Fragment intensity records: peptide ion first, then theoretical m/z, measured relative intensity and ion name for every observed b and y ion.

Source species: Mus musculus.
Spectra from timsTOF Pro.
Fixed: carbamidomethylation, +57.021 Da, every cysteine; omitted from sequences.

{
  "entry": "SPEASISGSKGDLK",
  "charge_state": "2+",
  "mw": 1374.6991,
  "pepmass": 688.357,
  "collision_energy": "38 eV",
  "ms2": [
  {"mz": 791.426, "intensity": 10000, "label": "y8"},
  {"mz": 904.510, "intensity": 7822, "label": "y9"},
  {"mz": 385.172, "intensity": 5059, "label": "b4"},
  {"mz": 472.204, "intensity": 5000, "label": "b5"},
  {"mz": 729.341, "intensity": 4824, "label": "b8"},
  {"mz": 1062.579, "intensity": 4119, "label": "y11"},
  {"mz": 704.394, "intensity": 3882, "label": "y7"},
  {"mz": 432.245, "intensity": 3765, "label": "y4"},
  {"mz": 585.288, "intensity": 3530, "label": "b6"},
  {"mz": 672.320, "intensity": 3530, "label": "b7"},
  {"mz": 560.340, "intensity": 3472, "label": "y5"},
  {"mz": 314.135, "intensity": 3352, "label": "b3"},
  {"mz": 991.542, "intensity": 2354, "label": "y10"},
  {"mz": 647.372, "intensity": 2294, "label": "y6"}
]
}

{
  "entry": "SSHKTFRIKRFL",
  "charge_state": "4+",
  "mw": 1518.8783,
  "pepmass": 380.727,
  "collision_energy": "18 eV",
  "ms2": [
  {"mz": 604.885, "intensity": 10000, "label": "y9 2+"},
  {"mz": 540.837, "intensity": 9795, "label": "y8 2+"},
  {"mz": 435.271, "intensity": 9287, "label": "y3"},
  {"mz": 416.779, "intensity": 7041, "label": "y6 2+"},
  {"mz": 490.314, "intensity": 6938, "label": "y7 2+"},
  {"mz": 563.366, "intensity": 5000, "label": "y4"},
  {"mz": 440.225, "intensity": 4082, "label": "b4"},
  {"mz": 673.414, "intensity": 3774, "label": "y10 2+"}
]
}

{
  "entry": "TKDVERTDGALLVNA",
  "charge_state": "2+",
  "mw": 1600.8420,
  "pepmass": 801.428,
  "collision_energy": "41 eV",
  "ms2": [
  {"mz": 444.245, "intensity": 10000, "label": "b4"},
  {"mz": 345.177, "intensity": 6582, "label": "b3"},
  {"mz": 729.389, "intensity": 6323, "label": "b6"},
  {"mz": 416.250, "intensity": 5640, "label": "y4"},
  {"mz": 657.393, "intensity": 4956, "label": "y7"},
  {"mz": 830.437, "intensity": 4016, "label": "b7"},
  {"mz": 1073.522, "intensity": 3503, "label": "b10"},
  {"mz": 945.464, "intensity": 2478, "label": "b8"}
]
}

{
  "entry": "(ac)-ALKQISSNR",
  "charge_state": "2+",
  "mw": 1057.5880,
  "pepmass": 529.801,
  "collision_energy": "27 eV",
  "ms2": [
  {"mz": 704.369, "intensity": 10000, "label": "y6"},
  {"mz": 376.194, "intensity": 8135, "label": "y3"},
  {"mz": 596.377, "intensity": 7515, "label": "b5"},
  {"mz": 463.226, "intensity": 7266, "label": "y4"},
  {"mz": 683.409, "intensity": 5093, "label": "b6"},
  {"mz": 483.293, "intensity": 4099, "label": "b4"},
  {"mz": 832.464, "intensity": 3789, "label": "y7"},
  {"mz": 576.310, "intensity": 3540, "label": "y5"},
  {"mz": 945.548, "intensity": 2050, "label": "y8"},
  {"mz": 355.234, "intensity": 1987, "label": "b3"}
]
}

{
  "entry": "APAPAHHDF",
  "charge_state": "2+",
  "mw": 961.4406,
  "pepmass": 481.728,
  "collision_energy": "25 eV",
  "ms2": [
  {"mz": 418.172, "intensity": 10000, "label": "y3"},
  {"mz": 794.358, "intensity": 7339, "label": "y7"},
  {"mz": 626.268, "intensity": 5518, "label": "y5"},
  {"mz": 723.321, "intensity": 4546, "label": "y6"},
  {"mz": 555.231, "intensity": 3572, "label": "y4"},
  {"mz": 682.342, "intensity": 3181, "label": "b7"},
  {"mz": 891.411, "intensity": 2532, "label": "y8"}
]
}

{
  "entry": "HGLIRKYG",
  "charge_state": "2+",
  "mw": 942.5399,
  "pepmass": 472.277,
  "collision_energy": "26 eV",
  "ms2": [
  {"mz": 806.488, "intensity": 10000, "label": "y7"},
  {"mz": 749.467, "intensity": 7144, "label": "y6"},
  {"mz": 308.172, "intensity": 5312, "label": "b3"},
  {"mz": 421.256, "intensity": 3713, "label": "b4"},
  {"mz": 523.299, "intensity": 3657, "label": "y4"},
  {"mz": 367.198, "intensity": 3428, "label": "y3"},
  {"mz": 577.357, "intensity": 3315, "label": "b5"},
  {"mz": 636.383, "intensity": 2114, "label": "y5"}
]
}

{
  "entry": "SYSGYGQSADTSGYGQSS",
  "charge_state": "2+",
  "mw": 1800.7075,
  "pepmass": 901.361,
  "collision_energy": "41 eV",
  "ms2": [
  {"mz": 321.140, "intensity": 10000, "label": "y3"},
  {"mz": 598.247, "intensity": 9663, "label": "y6"},
  {"mz": 830.332, "intensity": 9438, "label": "b8"},
  {"mz": 558.219, "intensity": 9214, "label": "b5"},
  {"mz": 743.299, "intensity": 7642, "label": "b7"},
  {"mz": 395.156, "intensity": 7529, "label": "b4"},
  {"mz": 901.369, "intensity": 7192, "label": "b9"},
  {"mz": 378.162, "intensity": 6406, "label": "y4"},
  {"mz": 685.279, "intensity": 5732, "label": "y7"},
  {"mz": 901.353, "intensity": 4045, "label": "y9"},
  {"mz": 1016.396, "intensity": 3484, "label": "b10"},
  {"mz": 1059.422, "intensity": 2247, "label": "y11"},
  {"mz": 786.326, "intensity": 1124, "label": "y8"}
]
}

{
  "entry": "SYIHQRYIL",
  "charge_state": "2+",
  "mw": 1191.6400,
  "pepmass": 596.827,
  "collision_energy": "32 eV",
  "ms2": [
  {"mz": 829.468, "intensity": 10000, "label": "y6"},
  {"mz": 692.409, "intensity": 8633, "label": "y5"},
  {"mz": 942.552, "intensity": 5352, "label": "y7"},
  {"mz": 564.350, "intensity": 3438, "label": "y4"},
  {"mz": 948.469, "intensity": 1930, "label": "b7"},
  {"mz": 364.187, "intensity": 1842, "label": "b3"},
  {"mz": 629.304, "intensity": 1649, "label": "b5"},
  {"mz": 501.246, "intensity": 1351, "label": "b4"},
  {"mz": 785.405, "intensity": 825, "label": "b6"},
  {"mz": 1061.553, "intensity": 772, "label": "b8"}
]
}

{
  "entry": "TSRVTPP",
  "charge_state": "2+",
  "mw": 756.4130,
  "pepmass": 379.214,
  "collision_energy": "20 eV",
  "ms2": [
  {"mz": 545.304, "intensity": 10000, "label": "b5"},
  {"mz": 444.257, "intensity": 4272, "label": "b4"},
  {"mz": 569.341, "intensity": 1384, "label": "y5"},
  {"mz": 345.188, "intensity": 1289, "label": "b3"},
  {"mz": 656.373, "intensity": 859, "label": "y6"}
]
}

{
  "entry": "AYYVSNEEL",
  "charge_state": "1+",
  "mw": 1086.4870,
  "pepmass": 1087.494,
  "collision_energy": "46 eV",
  "ms2": [
  {"mz": 827.357, "intensity": 10000, "label": "b7"},
  {"mz": 497.239, "intensity": 8916, "label": "b4"},
  {"mz": 690.330, "intensity": 8315, "label": "y6"},
  {"mz": 956.400, "intensity": 7832, "label": "b8"},
  {"mz": 398.171, "intensity": 6387, "label": "b3"},
  {"mz": 504.230, "intensity": 4939, "label": "y4"},
  {"mz": 591.262, "intensity": 3252, "label": "y5"},
  {"mz": 584.271, "intensity": 2771, "label": "b5"},
  {"mz": 1016.457, "intensity": 2410, "label": "y8"}
]
}

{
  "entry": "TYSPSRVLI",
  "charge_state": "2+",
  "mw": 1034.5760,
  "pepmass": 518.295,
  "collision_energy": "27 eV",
  "ms2": [
  {"mz": 684.440, "intensity": 10000, "label": "y6"},
  {"mz": 771.472, "intensity": 9829, "label": "y7"},
  {"mz": 587.388, "intensity": 3020, "label": "y5"},
  {"mz": 352.150, "intensity": 2222, "label": "b3"},
  {"mz": 500.355, "intensity": 1852, "label": "y4"},
  {"mz": 692.336, "intensity": 1196, "label": "b6"},
  {"mz": 791.405, "intensity": 1140, "label": "b7"},
  {"mz": 934.536, "intensity": 1111, "label": "y8"},
  {"mz": 904.489, "intensity": 969, "label": "b8"}
]
}

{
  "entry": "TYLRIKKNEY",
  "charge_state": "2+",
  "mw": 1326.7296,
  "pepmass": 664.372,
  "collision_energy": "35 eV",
  "ms2": [
  {"mz": 903.577, "intensity": 10000, "label": "b7"},
  {"mz": 425.167, "intensity": 8818, "label": "y3"},
  {"mz": 647.388, "intensity": 7090, "label": "b5"},
  {"mz": 311.124, "intensity": 5547, "label": "y2"},
  {"mz": 553.262, "intensity": 5547, "label": "y4"},
  {"mz": 775.482, "intensity": 5273, "label": "b6"},
  {"mz": 794.441, "intensity": 5093, "label": "y6"},
  {"mz": 950.542, "intensity": 4819, "label": "y7"},
  {"mz": 681.357, "intensity": 4272, "label": "y5"},
  {"mz": 1063.626, "intensity": 3909, "label": "y8"},
  {"mz": 534.303, "intensity": 3545, "label": "b4"},
  {"mz": 1017.620, "intensity": 818, "label": "b8"}
]
}